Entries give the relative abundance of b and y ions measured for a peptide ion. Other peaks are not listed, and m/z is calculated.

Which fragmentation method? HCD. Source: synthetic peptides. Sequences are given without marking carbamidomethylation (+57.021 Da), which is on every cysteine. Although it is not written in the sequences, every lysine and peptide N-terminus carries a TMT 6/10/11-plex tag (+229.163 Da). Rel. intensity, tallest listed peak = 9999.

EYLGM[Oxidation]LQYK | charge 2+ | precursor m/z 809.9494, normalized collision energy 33
359.213[9999][b1] 376.276[6249][y1] 522.276[8749][b2] 539.339[5624][y2] 635.360[6249][b3] 667.398[3750][y3] 692.382[3750][b4] 780.482[3125][y4] 839.417[1250][b5] 952.501[625][b6]
984.539[1250][y6] 1080.560[625][b7]

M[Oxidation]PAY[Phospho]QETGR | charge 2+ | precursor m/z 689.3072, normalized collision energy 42
175.119[7699][y1] 232.140[5097][y2] 333.188[9999][y3] 377.206[5200][b1] 462.231[1600][y4] 501.208[1500][y8²⁺] 545.295[1600][b3] 590.289[1200][y5] 788.325[500][b4] 833.319[900][y6]
904.356[1200][y7] 916.384[300][b5] 1001.409[9101][y8]

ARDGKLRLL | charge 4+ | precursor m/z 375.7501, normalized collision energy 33
132.102[2834][y1] 229.158[3332][b2²⁺] 245.186[1333][y2] 286.671[5165][b3²⁺] 301.207[2333][b1] 329.543[4499][b5³⁺] 367.238[6332][b6³⁺] 400.598[666][y8³⁺] 401.287[2666][y3] 419.271[1166][b7³⁺]
436.318[2333][y5²⁺] 456.966[833][b8³⁺] 464.829[9999][y6²⁺] 514.371[3166][y4] 522.342[4499][y7²⁺] 550.353[1166][b6²⁺] 629.357[333][b4]

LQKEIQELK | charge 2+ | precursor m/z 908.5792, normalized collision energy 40
343.254[4799][b1] 376.276[9999][y1] 471.313[3899][b2] 489.360[4599][y2] 599.882[1100][b6²⁺] 618.402[2300][y3] 664.403[1500][b7²⁺] 673.426[700][y7²⁺] 737.456[1000][y8²⁺] 746.461[2700][y4]
828.571[2900][b3] 859.545[1899][y5] 957.613[7699][b4] 988.588[1899][y6] 1070.697[3100][b5] 1198.756[3100][b6] 1327.799[4499][b7] 1345.846[1200][y7] 1440.883[1000][b8]

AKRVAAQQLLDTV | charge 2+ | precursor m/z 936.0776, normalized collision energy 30
219.134[100][y2] 528.358[100][b6²⁺] 592.387[400][b7²⁺] 656.417[1400][b8²⁺] 712.959[2099][b9²⁺] 769.501[2300][b10²⁺] 827.014[9999][b11²⁺] 877.538[1500][b12²⁺] 984.672[100][b5] 1055.709[100][b6]
1183.768[200][b7]

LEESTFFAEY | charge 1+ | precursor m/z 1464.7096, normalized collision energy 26
343.254[700][b1] 472.297[1300][b2] 601.339[2300][b3] 688.371[1899][b4] 789.419[3999][b5] 936.488[7597][b6] 1083.556[9501][b7] 1122.463[100][y9] 1154.593[7797][b8] 1283.636[9999][b9]

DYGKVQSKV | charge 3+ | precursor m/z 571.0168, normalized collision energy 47
345.197[9999][b1] 461.774[1700][b4²⁺] 475.344[1700][y2] 508.260[1600][b2] 511.308[700][b5²⁺] 562.376[3100][y3] 565.282[1800][b3] 573.884[200][y6²⁺] 575.337[1100][b6²⁺] 602.395[400][y7²⁺]
618.853[300][b7²⁺] 683.927[800][y8²⁺] 690.435[2800][y4] 789.503[1400][y5] 922.540[500][b4]

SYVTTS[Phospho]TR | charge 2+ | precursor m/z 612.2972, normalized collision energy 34
175.119[7402][y1] 276.167[9999][y2] 317.202[3701][b1] 480.266[4099][b2] 579.334[6498][b3] 680.382[5000][b4] 781.429[400][b5]

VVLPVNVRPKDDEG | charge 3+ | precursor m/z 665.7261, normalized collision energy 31
329.239[7220][b1] 428.307[5000][b2] 445.227[1111][y6²⁺] 541.391[8887][b3] 553.866[5552][b8²⁺] 572.812[1111][y8²⁺] 727.894[6664][y11²⁺] 737.512[2222][b5] 784.436[3888][y12²⁺] 833.970[9999][y13²⁺]
851.555[2222][b6] 889.446[6108][y6]

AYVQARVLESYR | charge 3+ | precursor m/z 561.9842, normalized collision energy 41
175.119[9999][y1] 301.207[3999][b1] 334.174[200][y5²⁺] 338.182[1000][y2] 425.214[4599][y3] 459.772[2600][b6²⁺] 461.759[200][y7²⁺] 464.271[9198][b2] 497.277[600][y8²⁺] 509.306[1000][b7²⁺]
554.257[2900][y4] 561.307[300][y9²⁺] 563.339[7499][b3] 565.848[1200][b8²⁺] 610.841[500][y10²⁺] 630.369[4299][b9²⁺] 667.341[4699][y5] 673.885[2300][b10²⁺] 691.398[3601][b4] 755.417[900][b11²⁺]
762.435[1400][b5] 766.409[5297][y6] 922.510[200][y7]

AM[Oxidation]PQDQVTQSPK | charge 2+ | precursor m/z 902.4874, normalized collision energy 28
301.207[2778][b1] 376.276[833][y1] 448.243[6113][b2] 473.328[9999][y2] 560.361[3889][y3] 673.354[555][b4] 678.870[833][y10²⁺] 688.419[1111][y4] 752.387[833][y11²⁺] 788.381[4443][b5]
789.467[1944][y5] 888.535[833][y6] 916.440[555][b6] 1015.508[833][b7] 1016.594[3056][y7] 1116.556[278][b8] 1131.621[278][y8] 1244.614[555][b9] 1331.646[833][b10] 1356.732[1389][y10]

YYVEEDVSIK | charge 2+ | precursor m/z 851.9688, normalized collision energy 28
376.276[6699][y1] 393.234[5000][b1] 489.360[2300][y2] 556.297[3100][b2] 576.392[2900][y3] 655.365[4099][b3] 675.460[7099][y4] 784.408[1500][b4] 790.487[1600][y5] 913.450[2300][b5]
919.530[2300][y6] 1028.477[9999][b6] 1048.572[4499][y7] 1127.546[2700][b7] 1147.641[2400][y8] 1214.578[1999][b8] 1310.704[4299][y9]